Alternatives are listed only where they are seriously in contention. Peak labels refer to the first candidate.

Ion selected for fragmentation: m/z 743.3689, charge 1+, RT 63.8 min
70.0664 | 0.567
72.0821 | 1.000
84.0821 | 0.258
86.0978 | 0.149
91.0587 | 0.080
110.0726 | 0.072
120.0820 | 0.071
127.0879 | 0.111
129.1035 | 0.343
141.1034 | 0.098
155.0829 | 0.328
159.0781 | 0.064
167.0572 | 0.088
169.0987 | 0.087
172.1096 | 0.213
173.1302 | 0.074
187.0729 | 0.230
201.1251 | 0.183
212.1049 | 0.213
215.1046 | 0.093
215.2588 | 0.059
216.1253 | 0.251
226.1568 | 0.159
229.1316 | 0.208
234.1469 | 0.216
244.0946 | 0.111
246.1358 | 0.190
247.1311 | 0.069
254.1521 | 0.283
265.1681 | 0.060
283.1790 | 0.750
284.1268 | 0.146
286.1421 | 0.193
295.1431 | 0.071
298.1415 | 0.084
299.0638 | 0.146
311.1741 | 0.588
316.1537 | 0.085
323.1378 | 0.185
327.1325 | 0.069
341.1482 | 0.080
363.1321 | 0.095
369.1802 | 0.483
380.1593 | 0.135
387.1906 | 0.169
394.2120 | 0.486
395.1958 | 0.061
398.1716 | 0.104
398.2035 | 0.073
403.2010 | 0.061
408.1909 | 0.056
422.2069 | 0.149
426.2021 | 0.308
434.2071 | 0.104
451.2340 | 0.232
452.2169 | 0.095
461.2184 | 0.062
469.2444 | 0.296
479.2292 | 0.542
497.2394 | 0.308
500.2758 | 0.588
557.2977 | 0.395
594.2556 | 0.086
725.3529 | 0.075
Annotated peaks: immonium P (70.0664) | immonium V (72.0821) | immonium L/I (86.0978) | a2 (159.0781) | b2 (187.0729) | internal GPG (212.1049) | b3 (244.0946) | y2 (247.1311) | internal PGV (254.1521) | internal EGP (284.1268) | internal GPGV (311.1741) | b4-H2O (323.1378) | b4 (341.1482) | internal PGVD (369.1802) | b5-H2O (380.1593) | b5 (398.1716) | a6 (469.2444) | b6-H2O (479.2292) | b6 (497.2394) | y5 (500.2758) | y6 (557.2977) | b7-H2O (594.2556) | precursor-H2O (725.3529)
Top candidate: GEGPGVDL
Confidence: high
Competing matches: none
Modifications: none | Chemical formula: C31H50N8O13 | Calculated monoisotopic mass: 742.3497 Da | Backbone bonds with an ion: 5 of 7 | Organism: Homo sapiens | Measured neutral mass: 742.362 Da | Order not fixed by the main ion series: G1-E2, D7-L8

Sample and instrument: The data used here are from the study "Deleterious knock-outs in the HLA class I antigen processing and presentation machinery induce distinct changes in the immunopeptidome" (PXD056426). The origin of the sample is Homo sapiens. Experimental condition: strain: HAP1; material: cultured cells; extract: HLA class I immunopeptides (W6/32 immunoprecipitation). The experiment did not involve protease digestion of the sample. The mass spectrometer used was Q Exactive HF, with HCD as the fragmentation method.